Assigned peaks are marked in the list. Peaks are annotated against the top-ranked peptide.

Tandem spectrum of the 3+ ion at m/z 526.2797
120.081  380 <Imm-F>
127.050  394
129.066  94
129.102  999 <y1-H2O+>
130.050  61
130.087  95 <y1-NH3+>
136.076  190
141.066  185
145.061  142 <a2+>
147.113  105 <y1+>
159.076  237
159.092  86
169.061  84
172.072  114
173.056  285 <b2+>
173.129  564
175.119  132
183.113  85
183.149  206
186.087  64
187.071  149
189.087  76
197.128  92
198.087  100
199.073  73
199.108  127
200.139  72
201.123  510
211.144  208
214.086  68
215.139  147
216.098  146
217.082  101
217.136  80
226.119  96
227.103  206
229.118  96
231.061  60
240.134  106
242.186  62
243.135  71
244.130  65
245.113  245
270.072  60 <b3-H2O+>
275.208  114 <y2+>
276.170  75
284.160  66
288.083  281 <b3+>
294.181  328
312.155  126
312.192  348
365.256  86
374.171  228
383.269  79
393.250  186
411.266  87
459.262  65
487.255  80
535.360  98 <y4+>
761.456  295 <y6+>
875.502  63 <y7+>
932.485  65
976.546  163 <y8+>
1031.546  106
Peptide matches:
  GDDLTVTNPEFIKK	confident
Modified residues: none
Chemical formula: C70H113N17O24
Explained intensity: 29%
Measured neutral mass: 1575.817 Da

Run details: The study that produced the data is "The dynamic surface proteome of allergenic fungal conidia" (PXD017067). The sample: organism: Alternaria alternata; material: resting conidia. Proteins were digested with trypsin. Instrument for these spectra: Q Exactive.